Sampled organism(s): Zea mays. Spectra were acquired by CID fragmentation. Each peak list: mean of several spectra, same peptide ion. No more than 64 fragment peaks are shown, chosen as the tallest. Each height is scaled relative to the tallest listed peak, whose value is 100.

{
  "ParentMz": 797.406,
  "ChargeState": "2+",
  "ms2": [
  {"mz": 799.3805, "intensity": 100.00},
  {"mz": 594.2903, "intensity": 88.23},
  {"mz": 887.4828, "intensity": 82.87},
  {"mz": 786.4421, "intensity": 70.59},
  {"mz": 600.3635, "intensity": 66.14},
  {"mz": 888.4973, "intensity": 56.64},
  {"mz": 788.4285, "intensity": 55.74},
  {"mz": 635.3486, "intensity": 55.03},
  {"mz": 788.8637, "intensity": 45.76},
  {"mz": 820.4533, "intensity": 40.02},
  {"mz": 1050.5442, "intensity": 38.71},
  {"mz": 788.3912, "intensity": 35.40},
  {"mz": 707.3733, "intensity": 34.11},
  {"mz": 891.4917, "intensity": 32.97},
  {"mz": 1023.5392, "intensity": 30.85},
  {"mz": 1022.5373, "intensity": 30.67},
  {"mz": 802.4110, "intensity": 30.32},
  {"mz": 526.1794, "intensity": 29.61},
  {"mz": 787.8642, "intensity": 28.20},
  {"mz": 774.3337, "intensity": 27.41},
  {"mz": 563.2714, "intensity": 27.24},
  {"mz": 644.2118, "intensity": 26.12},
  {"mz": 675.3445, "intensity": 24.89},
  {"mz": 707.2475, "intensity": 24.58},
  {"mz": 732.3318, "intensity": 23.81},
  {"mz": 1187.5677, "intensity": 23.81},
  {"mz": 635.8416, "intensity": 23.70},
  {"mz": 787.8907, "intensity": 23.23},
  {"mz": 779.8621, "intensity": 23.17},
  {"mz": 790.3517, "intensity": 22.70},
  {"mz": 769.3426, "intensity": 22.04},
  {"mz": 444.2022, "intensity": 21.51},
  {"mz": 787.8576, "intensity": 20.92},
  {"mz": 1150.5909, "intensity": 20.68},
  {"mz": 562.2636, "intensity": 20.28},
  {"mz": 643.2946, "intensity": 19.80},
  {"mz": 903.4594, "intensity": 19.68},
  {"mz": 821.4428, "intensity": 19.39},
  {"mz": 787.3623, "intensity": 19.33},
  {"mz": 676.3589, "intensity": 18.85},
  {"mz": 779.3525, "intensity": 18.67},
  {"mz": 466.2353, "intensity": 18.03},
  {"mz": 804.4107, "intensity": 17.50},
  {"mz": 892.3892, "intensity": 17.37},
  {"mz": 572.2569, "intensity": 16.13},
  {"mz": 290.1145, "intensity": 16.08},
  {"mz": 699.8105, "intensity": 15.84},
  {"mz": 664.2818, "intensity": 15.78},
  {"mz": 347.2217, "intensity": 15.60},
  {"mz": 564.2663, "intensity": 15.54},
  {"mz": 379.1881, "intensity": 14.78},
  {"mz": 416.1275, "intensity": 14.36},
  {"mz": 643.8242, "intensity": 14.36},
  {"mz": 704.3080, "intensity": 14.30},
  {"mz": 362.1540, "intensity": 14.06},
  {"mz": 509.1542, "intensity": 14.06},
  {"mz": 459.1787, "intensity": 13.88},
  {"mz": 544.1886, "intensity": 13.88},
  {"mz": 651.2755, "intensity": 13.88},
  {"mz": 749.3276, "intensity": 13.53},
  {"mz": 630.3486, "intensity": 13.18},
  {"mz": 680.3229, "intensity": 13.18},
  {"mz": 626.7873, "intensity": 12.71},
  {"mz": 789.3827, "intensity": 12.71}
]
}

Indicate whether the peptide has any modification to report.
No.

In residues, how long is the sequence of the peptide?
13 residues long.

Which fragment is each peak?
y3+ +YQR 466.2353
y4+ +Q 594.2903
y5+ +L 707.3733
y6+ +L 820.4533
y7+ +A 891.4917
y8+ +M 1022.5373
y9+ +Q 1150.5909
b4+ 444.2022
b5+ +Q 572.2569
b7+ +MA 774.3337
y12-NH3++ 732.3318
p-H2O++ 788.3912
int SDQQ 459.1787
y6+ 13C 821.4428
y8+ 13C 1023.5392

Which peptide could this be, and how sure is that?
LSDQQMALLQYQR 0.99

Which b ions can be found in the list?
b4, b5 and b7.

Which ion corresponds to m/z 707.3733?
Peak at m/z 707.3733, assigned y5+: the last 5 residues (LQYQR), charge 1+.

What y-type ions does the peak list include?
y3, y4, y5, y6, y7, y8 and y9.